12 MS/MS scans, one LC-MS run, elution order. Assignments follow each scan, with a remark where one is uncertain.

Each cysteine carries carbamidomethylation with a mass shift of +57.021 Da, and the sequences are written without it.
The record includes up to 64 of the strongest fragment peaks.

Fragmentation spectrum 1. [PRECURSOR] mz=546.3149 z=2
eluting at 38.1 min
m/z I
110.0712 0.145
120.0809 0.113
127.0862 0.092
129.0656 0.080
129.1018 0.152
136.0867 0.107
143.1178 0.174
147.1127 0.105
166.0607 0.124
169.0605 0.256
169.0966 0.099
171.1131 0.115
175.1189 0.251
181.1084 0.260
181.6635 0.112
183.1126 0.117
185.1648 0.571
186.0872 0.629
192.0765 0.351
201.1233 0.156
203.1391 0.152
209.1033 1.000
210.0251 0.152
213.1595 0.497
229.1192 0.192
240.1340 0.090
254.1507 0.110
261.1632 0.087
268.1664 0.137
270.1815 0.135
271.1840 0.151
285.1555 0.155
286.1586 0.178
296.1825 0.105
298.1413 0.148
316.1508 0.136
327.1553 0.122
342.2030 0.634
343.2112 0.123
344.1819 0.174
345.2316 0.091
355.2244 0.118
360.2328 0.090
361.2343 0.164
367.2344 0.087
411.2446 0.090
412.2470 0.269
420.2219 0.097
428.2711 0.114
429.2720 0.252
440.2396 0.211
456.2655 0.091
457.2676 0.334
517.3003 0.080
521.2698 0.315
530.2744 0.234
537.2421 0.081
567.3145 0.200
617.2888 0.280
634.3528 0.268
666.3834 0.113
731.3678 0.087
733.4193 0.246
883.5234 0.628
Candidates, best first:
1. AHPAVVEAVAK | 0.35
Matched peaks: 110.0712 immonium H, 129.1018 y1-H2O+, 147.1127 y1+, 181.1084 a2+, 201.1233 y2-NH3+, 209.1033 b2+, 517.3003 y5+, 883.5234 y9+

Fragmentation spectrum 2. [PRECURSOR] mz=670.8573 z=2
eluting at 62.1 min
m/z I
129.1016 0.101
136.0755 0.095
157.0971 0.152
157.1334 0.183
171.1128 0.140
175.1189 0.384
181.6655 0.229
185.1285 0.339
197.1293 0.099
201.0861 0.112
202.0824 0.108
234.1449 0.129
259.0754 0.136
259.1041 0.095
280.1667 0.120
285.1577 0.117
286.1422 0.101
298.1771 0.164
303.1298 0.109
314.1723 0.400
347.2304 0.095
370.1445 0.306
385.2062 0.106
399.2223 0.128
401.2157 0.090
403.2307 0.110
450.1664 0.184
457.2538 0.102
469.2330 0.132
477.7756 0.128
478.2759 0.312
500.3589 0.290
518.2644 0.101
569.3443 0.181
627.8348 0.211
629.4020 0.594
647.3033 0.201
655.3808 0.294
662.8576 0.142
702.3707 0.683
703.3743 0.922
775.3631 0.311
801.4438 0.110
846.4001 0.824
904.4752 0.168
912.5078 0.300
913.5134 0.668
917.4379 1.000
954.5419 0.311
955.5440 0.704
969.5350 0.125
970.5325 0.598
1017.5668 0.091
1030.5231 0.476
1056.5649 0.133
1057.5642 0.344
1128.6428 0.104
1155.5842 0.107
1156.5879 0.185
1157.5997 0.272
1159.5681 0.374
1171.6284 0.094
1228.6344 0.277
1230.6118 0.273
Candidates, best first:
1. IGNSGPLPEEISK | 0.90
Modifications: none; Mass error: +1.3 ppm; Explained intensity: 12%; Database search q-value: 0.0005; Protein match: Aconitate hydratase A (acn, O53166); Residues: 549-561; Organism: Mycobacterium tuberculosis; Peptide ends: one end was not made by the enzyme; Order not shown by the fragments: I1-G2, P6-L7, P8-E10, S12-K13
Matched peaks: 129.1016 y1-H2O+, 171.1128 b2+, 234.1449 y2+, 285.1577 b3+, 347.2304 y3+, 399.2223 y7-H2O++, 702.3707 y6+, 912.5078 y8+, 969.5350 y9+, 1056.5649 y10+

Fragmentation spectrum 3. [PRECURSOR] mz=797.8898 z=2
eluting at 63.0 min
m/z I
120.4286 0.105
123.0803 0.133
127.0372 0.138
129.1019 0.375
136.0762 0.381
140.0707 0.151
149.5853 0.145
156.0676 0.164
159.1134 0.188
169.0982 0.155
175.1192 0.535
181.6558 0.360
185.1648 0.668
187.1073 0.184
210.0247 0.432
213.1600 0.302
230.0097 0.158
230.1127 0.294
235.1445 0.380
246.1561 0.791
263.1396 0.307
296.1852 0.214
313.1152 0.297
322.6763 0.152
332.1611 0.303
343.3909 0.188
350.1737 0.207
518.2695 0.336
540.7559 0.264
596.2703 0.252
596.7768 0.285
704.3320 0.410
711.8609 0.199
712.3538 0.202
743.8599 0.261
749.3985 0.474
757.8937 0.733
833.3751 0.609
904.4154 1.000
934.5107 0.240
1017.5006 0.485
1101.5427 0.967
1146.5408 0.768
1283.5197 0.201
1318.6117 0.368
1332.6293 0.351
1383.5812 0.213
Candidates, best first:
1. VYSVELAEAN(deam)ASNAR | 0.70
2. VYSVELAEANASN(deam)AR | 0.25
Localization is not certain.
Protein match: Probable O-methyltransferase Rv1703c (Rv1703c, L0TAD5); Residues: 98-112; Organism: Mycobacterium tuberculosis
Matched peaks under the best match: 136.0762 immonium Y, 159.1134 SV-CO internal, 169.0982 SV-H2O internal, 175.1192 y1+, 187.1073 SV internal, 235.1445 a2+, 246.1561 y2+, 263.1396 b2+, 332.1611 b3-H2O+, 350.1737 b3+, 518.2695 y5+, 704.3320 y7+, 833.3751 y8+, 904.4154 y9+, 1017.5006 y10+, 1146.5408 y11+, 1332.6293 y13+

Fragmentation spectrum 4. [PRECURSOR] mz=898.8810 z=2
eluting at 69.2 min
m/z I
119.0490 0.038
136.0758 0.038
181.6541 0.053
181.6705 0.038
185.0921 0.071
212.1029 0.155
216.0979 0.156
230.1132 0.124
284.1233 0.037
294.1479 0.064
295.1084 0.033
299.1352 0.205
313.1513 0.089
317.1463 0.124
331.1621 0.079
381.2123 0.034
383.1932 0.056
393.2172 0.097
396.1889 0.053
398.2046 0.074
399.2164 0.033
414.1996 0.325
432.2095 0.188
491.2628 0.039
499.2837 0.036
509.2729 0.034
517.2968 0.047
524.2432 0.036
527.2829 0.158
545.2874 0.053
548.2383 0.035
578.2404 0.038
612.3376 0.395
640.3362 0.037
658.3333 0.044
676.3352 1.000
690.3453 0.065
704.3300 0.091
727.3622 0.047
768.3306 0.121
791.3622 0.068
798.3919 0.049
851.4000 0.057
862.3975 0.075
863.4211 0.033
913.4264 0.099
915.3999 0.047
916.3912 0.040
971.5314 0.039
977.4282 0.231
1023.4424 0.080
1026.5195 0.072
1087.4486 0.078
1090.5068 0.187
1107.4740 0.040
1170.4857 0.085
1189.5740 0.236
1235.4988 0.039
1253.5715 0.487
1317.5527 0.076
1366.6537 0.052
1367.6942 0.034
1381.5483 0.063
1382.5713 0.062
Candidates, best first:
1. SQTVFM(ox)GDFPMM(diox)TEK | 0.15
2. SQTVFM(ox)GDFPM(diox)MTEK | 0.10
Localization is not certain.
Matched peaks under the best match: 216.0979 b2+, 299.1352 b3-H2O+, 317.1463 b3+, 398.2046 b4-H2O+, 768.3306 y6+, 915.3999 y7+, 1087.4486 y9+, 1170.4857 y10-CH4SO+, 1317.5527 y11-CH4SO+, 1381.5483 y11+

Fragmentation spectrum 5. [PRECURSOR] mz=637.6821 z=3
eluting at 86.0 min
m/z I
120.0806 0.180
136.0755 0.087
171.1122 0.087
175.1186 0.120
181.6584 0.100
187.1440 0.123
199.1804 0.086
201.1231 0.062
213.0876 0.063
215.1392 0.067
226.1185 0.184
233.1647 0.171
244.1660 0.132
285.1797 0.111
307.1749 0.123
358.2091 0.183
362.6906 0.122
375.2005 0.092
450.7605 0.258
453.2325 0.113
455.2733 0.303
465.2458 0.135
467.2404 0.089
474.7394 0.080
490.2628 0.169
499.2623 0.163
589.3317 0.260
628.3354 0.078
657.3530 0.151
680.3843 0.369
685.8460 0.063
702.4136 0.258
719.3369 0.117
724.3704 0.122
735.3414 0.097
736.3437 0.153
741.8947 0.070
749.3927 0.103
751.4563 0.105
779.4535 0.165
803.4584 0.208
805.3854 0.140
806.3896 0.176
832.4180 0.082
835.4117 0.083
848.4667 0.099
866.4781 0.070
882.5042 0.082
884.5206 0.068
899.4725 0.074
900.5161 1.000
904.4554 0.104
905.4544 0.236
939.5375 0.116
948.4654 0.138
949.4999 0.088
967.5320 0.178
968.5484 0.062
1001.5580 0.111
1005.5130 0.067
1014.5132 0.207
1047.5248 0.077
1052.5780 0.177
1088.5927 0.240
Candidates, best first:
1. LASTRHIARGDTGNVSVR selected as M+1 | 0.60
Matched peaks: 175.1186 y1+, 244.1660 a3+, 307.1749 y6-H2O++, 751.4563 a7+, 779.4535 b7+, 904.4554 y9+, 905.4544 y9+ M+1

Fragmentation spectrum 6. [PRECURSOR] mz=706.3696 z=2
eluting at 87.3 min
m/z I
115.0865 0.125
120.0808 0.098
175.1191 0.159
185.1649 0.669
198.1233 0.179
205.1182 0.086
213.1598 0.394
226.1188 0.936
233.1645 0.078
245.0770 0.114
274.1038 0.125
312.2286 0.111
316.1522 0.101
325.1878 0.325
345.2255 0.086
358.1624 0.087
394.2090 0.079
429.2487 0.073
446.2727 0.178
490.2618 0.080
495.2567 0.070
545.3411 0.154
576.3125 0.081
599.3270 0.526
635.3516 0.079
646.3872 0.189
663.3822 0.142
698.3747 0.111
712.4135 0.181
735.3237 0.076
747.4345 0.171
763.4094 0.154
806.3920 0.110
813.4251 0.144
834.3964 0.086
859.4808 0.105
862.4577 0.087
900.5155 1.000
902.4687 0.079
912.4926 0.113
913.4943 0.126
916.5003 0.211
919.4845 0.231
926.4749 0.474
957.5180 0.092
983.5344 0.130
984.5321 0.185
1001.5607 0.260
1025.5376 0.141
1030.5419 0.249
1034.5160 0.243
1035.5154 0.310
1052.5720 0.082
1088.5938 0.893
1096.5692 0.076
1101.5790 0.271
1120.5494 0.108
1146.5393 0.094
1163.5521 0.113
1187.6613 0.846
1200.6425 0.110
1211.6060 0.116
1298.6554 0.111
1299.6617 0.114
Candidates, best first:
1. ISDAVYQAELFR | 0.90
Modifications: none; Mass error: +7.3 ppm; Explained intensity: 10%; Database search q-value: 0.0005; Protein match: GDP-polyphosphate phosphotransferase (ppk2, O05877); Residues: 33-44; Organism: Mycobacterium tuberculosis; Order not shown by the fragments: I1-S2, A8-F11
Matched peaks: 120.0808 immonium F, 175.1191 y1+, 316.1522 b3+, 635.3516 y5+, 763.4094 y6+, 926.4749 y7+, 1025.5376 y8+, 1096.5692 y9+, 1211.6060 y10+

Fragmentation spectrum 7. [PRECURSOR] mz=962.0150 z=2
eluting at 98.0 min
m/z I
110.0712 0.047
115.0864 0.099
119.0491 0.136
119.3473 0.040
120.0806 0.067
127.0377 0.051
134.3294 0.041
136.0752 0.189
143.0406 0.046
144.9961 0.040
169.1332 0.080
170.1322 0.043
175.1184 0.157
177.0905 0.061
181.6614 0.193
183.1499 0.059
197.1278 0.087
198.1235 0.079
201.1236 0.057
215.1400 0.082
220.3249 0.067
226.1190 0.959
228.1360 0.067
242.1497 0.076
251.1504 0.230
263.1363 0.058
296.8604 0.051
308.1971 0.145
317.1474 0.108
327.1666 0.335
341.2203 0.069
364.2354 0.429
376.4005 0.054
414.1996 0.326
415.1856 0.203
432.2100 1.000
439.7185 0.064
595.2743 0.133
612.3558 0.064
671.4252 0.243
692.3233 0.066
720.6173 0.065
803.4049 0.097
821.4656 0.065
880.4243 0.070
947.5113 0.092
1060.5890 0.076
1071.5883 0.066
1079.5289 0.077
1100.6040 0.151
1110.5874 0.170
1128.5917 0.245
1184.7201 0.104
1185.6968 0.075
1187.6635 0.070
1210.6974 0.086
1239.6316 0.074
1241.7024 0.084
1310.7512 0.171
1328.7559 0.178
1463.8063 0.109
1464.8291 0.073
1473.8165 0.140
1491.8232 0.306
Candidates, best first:
1. LHLPPLPTTTIGSYPQTS | 0.90
Modifications: none; Mass error: +0.3 ppm; Explained intensity: 60%; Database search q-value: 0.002; Protein match: 5-methyltetrahydropteroyltriglutamate--homocysteine methyltransferase (metE, P9WK07); Residues: 427-444; Organism: Mycobacterium tuberculosis; Peptide ends: one end was not made by the enzyme; Order not shown by the fragments: L1-H2, P4-L6, P7-S13, P15-S18
Matched peaks: 110.0712 immonium H, 136.0752 immonium Y, 197.1278 TI-H2O internal, 198.1235 PQ-CO internal, 215.1400 TI internal, 226.1190 PQ internal, 251.1504 b2+, 308.1971 LPP internal, 317.1474 y3-H2O+, 327.1666 PQT internal, 364.2354 b3+, 414.1996 y4-H2O+, 415.1856 y4-NH3+, 432.2100 y4+, 595.2743 y5+, 612.3558 b12-H2O++, 671.4252 b6+, 1310.7512 b13-H2O+, 1328.7559 b13+, 1473.8165 b14-H2O+, 1491.8232 b14+

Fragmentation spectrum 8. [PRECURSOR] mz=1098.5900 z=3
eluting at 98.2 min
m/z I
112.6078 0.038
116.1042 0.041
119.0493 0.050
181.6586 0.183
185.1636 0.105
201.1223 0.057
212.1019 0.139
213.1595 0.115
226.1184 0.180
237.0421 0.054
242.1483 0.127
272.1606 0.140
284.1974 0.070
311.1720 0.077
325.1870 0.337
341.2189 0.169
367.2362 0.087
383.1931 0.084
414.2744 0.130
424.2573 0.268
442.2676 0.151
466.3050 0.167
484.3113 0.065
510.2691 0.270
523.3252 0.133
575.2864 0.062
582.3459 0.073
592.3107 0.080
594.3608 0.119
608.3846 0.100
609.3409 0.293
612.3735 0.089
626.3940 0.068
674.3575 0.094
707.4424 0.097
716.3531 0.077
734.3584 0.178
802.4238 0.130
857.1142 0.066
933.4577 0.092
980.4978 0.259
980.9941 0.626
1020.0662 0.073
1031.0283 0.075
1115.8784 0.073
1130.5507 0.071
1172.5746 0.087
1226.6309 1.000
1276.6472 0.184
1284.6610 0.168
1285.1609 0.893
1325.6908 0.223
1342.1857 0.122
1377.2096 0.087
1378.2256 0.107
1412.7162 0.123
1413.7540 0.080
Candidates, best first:
1. VLQTVALPQVN(deam)AVPQQGHSVPPVMQAAAAASGR | 0.30
2. VLQTVALPQVNAVPQQGHSVPPVMQAAAAASGR selected as M+1 | 0.20
3. VLQTVALPQVNAVPQQ(deam)GHSVPPVMQAAAAASGR | 0.20
4. VLQTVALPQVNAVPQ(deam)QGHSVPPVMQAAAAASGR | 0.15
Protein match: Chaperone MoxR1 (moxR1, Q79FN7); Residues: 345-377; Organism: Mycobacterium tuberculosis
Matched peaks under the best match: 185.1636 a2+, 201.1223 TV internal, 213.1595 b2+, 226.1184 PQ internal, 242.1483 LQ internal, 272.1606 TVA internal, 284.1974 VAL internal, 325.1870 PQV internal, 341.2189 b3+, 383.1931 N(deam)AVP internal, 414.2744 a4+, 424.2573 b4-H2O+, 442.2676 b4+, 523.3252 b5-H2O+, 594.3608 b6-H2O+, 612.3735 b6+, 674.3575 y8+, 707.4424 b7-H2O+, 802.4238 y9+, 933.4577 y10+, 980.4978 y20++, 1172.5746 y24++, 1226.6309 y13+, 1276.6472 y26-NH3++, 1285.1609 y26++, 1325.6908 y14+, 1377.2096 y28++, 1412.7162 y15+

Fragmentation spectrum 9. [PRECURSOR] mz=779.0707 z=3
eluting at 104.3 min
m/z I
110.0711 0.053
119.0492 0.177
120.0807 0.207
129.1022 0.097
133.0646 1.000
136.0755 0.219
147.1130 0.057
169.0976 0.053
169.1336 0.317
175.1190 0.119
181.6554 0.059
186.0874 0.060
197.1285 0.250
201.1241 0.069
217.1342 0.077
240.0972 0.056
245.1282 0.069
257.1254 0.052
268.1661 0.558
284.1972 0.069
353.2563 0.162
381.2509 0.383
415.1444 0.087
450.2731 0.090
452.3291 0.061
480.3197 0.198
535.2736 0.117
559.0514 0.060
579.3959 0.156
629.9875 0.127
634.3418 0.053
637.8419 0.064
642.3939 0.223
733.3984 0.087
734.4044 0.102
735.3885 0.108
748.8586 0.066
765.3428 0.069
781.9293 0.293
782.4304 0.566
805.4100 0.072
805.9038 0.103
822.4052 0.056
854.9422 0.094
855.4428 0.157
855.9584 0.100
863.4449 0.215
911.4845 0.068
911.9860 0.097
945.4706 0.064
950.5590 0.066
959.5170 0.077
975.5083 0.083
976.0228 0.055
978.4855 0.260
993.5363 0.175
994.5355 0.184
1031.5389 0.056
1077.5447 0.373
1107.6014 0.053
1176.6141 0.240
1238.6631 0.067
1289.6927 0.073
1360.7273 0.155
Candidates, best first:
1. NAAQQLVLSADNMREYLAAGAK selected as M+1 | 0.90
Modifications: none; Explained intensity: 13%; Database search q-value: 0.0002; Protein match: ESX-1 secretion-associated protein EspB (espB, P9WJD9); Residues: 44-65; Organism: Mycobacterium tuberculosis; Order not shown by the fragments: N1-A2, S9-A21
Matched peaks: 129.1022 y1-H2O+, 136.0755 immonium Y, 147.1130 y1+, 186.0874 b2+, 201.1241 y2-NH3+, 240.0972 b3-NH3+, 257.1254 b3+, 748.8586 y14++, 805.4100 y15++, 854.9422 y16++, 855.4428 y16++ M+1, 911.4845 y17++, 911.9860 y17++ M+1, 975.5083 y18++

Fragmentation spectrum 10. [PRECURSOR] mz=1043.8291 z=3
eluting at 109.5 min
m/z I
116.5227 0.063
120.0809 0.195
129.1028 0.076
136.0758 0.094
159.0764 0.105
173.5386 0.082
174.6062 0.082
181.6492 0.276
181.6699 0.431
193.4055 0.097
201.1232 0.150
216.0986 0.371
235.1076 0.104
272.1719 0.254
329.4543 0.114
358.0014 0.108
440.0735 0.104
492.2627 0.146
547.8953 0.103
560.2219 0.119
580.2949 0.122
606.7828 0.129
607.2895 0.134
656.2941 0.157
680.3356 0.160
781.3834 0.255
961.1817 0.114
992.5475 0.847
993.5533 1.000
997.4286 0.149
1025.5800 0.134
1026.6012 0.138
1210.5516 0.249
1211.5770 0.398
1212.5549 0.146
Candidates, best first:
1. SQITWEDPDTVLLGTDFGGDSLTTSGYPR selected as M+1 | 0.60
Matched peaks: 120.0809 immonium F, 136.0758 immonium Y, 216.0986 b2+, 272.1719 y2+, 492.2627 y4+, 680.3356 y6+, 781.3834 y7+

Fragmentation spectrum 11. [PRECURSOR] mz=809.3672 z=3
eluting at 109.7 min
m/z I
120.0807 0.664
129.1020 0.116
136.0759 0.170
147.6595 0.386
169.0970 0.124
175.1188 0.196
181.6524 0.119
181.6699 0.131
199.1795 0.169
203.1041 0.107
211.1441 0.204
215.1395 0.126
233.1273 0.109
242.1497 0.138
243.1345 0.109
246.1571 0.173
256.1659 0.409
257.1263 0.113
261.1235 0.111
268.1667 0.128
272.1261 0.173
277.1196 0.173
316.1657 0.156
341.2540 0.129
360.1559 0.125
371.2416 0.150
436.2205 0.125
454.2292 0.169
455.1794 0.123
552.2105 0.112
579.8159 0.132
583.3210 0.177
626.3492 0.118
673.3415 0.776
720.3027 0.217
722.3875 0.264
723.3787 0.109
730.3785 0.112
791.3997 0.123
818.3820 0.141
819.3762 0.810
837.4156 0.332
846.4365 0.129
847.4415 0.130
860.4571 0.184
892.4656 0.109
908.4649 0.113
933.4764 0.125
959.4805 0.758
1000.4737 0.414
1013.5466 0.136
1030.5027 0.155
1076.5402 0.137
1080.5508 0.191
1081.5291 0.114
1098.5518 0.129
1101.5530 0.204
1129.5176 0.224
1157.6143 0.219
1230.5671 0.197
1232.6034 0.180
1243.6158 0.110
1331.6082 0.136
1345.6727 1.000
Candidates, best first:
1. FW(diox)ADPAVFETTEYDFETVAR | 0.85
Modifications: dioxidation on W2; Mass error: +2.0 ppm; Explained intensity: 30%; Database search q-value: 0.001; Protein match: DNA gyrase subunit B (gyrB, P9WG45); Residues: 173-192; Organism: Mycobacterium tuberculosis; Order not shown by the fragments: F1-D4, P5-A6, F8-E9, F15-V18
Matched peaks: 120.0807 immonium F, 136.0759 immonium Y, 175.1188 y1+, 246.1571 y2+, 268.1667 PAV internal, 552.2105 b4+, 720.3027 b6+, 722.3875 y6+, 819.3762 b7+, 837.4156 y7+, 1000.4737 y8+, 1129.5176 y9+, 1230.5671 y10+, 1331.6082 y11+

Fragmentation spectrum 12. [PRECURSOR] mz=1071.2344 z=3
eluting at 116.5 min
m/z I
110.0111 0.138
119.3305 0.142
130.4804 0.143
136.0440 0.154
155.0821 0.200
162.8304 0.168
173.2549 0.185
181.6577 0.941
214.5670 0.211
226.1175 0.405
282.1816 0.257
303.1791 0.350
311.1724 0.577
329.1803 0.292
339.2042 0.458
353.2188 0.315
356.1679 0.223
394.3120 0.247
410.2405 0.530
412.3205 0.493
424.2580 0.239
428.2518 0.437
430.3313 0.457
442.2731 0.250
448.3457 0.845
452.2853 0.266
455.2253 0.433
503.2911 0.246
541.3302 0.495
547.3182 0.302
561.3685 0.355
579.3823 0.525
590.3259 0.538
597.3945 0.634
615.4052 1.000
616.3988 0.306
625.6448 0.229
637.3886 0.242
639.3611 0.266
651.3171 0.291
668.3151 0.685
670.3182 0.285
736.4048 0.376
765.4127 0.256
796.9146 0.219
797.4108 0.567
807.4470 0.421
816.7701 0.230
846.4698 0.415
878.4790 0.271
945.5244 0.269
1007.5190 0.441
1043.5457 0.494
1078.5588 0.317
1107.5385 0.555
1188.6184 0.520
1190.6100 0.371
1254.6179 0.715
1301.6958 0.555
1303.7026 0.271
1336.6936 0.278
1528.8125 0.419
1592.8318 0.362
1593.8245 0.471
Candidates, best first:
1. AVASVLPGTGAAPALAAEAPGALFGEM(ox)ALSSLAGR selected as M+1 | 0.90
Modifications: oxidation on M27; Explained intensity: 39%; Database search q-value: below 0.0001; Protein match: PPE family protein PPE32 (PPE32, P9WI05); Residues: 339-373; Organism: Mycobacterium tuberculosis; Order not shown by the fragments: A1-S4, P7-A19, P20-L23, G25-L29, S31-L32, A33-R35
Matched peaks: 226.1175 APG internal, 282.1816 PAL internal, 303.1791 y3+, 311.1724 b4-H2O+, 329.1803 b4+, 339.2042 PGAL internal, 353.2188 APAL internal, 410.2405 b5-H2O+, 424.2580 PALAA internal, 428.2518 b5+, 455.2253 PGTGAA internal, 503.2911 y5+, 541.3302 b6+, 590.3259 y6+, 796.9146 y16++, 797.4108 y16++ M+1, 1043.5457 y11-CH4SO+, 1107.5385 y11+, 1254.6179 y12+, 1303.7026 y13-CH4SO+, 1528.8125 y16-CH4SO+, 1592.8318 y16+, 1593.8245 y16+ M+1

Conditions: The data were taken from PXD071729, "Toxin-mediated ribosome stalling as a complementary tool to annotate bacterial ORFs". Source species: Mycobacterium tuberculosis H37Rv. Proteins were cut into peptides with trypsin. Data acquired on Orbitrap Eclipse.